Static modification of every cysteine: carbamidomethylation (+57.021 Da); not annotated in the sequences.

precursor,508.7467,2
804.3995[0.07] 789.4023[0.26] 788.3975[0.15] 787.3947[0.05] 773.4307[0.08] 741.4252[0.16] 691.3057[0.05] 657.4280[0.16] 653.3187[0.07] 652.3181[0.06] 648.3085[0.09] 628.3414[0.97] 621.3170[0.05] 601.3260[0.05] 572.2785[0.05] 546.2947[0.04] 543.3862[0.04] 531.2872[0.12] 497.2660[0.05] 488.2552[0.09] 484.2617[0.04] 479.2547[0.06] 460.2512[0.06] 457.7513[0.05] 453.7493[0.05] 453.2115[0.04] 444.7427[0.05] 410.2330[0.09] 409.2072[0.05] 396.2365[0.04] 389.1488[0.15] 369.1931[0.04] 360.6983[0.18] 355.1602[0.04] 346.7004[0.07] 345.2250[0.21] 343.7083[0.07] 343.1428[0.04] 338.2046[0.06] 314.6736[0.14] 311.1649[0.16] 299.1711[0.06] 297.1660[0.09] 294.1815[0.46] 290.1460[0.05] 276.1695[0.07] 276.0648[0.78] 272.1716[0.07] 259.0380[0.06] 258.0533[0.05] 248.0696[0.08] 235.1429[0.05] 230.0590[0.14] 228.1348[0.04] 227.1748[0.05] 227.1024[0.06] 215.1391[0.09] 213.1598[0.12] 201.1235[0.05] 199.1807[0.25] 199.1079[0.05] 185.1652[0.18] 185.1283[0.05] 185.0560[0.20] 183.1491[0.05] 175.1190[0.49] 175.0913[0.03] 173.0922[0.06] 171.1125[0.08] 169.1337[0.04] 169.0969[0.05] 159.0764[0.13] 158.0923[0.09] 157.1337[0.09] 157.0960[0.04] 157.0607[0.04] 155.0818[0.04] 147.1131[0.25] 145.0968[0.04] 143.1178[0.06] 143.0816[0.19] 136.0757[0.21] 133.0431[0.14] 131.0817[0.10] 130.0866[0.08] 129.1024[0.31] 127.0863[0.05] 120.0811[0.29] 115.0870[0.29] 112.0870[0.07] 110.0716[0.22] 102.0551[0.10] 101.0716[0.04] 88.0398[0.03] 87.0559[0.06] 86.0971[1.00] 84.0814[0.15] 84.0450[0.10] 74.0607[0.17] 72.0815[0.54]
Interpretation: CDLPADAVR (secure, 99%)
Mods: only the fixed ones | Elemental formula: C41H69N13O15S | Bond coverage: 6 of 8 | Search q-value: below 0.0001 | Protein match: TIR domain-containing protein (FRAAL0801, Q0RSJ2) | Position in protein: 187-195 | Protein's organism: Frankia alni | Neutral mass: 1015.479 Da | Order not fixed by the main ion series: C1-D2, A7-V8
Fragment annotation: {"y1": 175.12, "y3": 345.23, "y4": 460.25, "y5": 531.29, "y6": 628.34, "y6^2": 314.67, "y7": 741.43, "b2": 276.06, "b3": 389.15, "y1-NH3": 158.09, "b2-H2O": 258.05, "a1": 133.04, "a2": 248.07, "int(PADA)": 355.16, "imm. V": 72.08, "imm. L/I": 86.10, "imm. D": 88.04, "imm. R-NH3": 112.09}

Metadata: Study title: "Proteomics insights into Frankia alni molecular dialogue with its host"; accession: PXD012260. Organism(s): Frankia alni ACN14a. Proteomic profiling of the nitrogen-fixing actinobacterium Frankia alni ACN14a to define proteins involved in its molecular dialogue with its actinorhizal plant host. Sample conditions: strain: ACN14a. Enzyme used for proteolysis: trypsin. Acquisition instrument: Q Exactive.